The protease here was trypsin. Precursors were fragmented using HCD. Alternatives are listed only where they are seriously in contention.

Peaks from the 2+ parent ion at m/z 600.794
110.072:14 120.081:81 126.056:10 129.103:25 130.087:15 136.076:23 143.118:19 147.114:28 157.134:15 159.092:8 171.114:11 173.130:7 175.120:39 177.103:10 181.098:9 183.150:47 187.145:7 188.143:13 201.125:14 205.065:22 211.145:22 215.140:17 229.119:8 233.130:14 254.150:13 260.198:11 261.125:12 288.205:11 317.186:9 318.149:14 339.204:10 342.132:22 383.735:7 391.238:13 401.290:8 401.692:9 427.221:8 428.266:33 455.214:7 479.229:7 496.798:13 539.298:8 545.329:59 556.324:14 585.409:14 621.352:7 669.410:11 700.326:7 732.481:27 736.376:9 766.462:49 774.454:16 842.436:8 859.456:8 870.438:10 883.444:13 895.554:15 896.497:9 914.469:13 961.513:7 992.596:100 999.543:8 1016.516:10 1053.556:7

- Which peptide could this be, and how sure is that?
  {"M[+15.9949]GLFDMVMIK": "99%"}

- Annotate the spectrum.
  120.08 is F immonium, 147.11 is y1, 129.10 is y1-H2O, 205.07 is b2, 130.09 is y1-NH3, 318.15 is b3, 391.24 is y3, 883.44 is y7, 254.15 is b3-CH4SO, 260.20 is y2, 736.38 is y6, 621.35 is y5, 1053.56 is y9

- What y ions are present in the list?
  y1, y2, y3, y5, y6, y7 and y9.

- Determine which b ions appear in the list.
  b2 and b3.